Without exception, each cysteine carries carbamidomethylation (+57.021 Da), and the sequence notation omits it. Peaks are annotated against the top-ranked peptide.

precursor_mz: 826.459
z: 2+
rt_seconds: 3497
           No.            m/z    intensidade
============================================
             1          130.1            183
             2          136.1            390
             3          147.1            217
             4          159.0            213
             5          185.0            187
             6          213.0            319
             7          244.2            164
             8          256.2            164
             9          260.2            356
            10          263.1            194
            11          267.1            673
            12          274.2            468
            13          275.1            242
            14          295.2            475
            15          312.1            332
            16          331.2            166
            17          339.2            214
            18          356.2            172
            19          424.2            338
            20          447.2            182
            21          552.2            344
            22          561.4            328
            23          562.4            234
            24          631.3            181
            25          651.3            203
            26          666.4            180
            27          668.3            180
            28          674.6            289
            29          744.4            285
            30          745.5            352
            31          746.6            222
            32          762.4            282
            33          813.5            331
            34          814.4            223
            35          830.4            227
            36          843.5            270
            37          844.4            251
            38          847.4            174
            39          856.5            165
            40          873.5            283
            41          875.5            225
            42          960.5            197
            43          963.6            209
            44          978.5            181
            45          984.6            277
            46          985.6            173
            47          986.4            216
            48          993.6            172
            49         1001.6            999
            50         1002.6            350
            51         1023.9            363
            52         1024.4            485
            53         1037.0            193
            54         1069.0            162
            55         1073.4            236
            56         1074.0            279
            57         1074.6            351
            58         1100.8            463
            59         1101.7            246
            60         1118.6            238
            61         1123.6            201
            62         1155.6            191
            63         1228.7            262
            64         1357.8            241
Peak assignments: 130.1 = y1-NH3; 147.1 = y1; 260.2 = y2; 267.1 = a2; 295.2 = b2; 356.2 = y3-NH3; 424.2 = b3; 552.2 = b4; 561.4 = y5; 651.3 = b5; 674.6 = y6; 745.5 = y7; 746.6 = y7 iso1; 762.4 = b6-NH3; 873.5 = y8; 960.5 = b8-H2O; 978.5 = b8; 984.6 = y9-NH3; 985.6 = y9-NH3 iso1; 1001.6 = y9; 1002.6 = y9 iso1; 1074.6 = b9-NH3; 1100.8 = y10; 1101.7 = y10 iso1; 1228.7 = y11; 1357.8 = y12
Proposed peptide: FFEQVQQAISTILK
Conf.: 99%
Modifications: none; Calculated monoisotopic mass: 1650.8981 Da; Explained intensity: 48%; Bonds covered: 10 of 13; Source protein: Protein pelota homolog (pelA, A9A148); Position in protein: 175-188; Observed mass: 1650.903 Da

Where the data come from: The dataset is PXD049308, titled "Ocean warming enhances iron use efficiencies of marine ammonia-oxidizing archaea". Species: Nitrosopumilus maritimus SCM1. Experimental condition: strain: SCM1; material: whole cells; medium: trace metal clean medium with 1 mM ammonia. Cleavage enzyme: trypsin. Mass spectrometer used: Orbitrap Fusion. Low-resolution MS/MS; allow 0.5 m/z on fragment masses.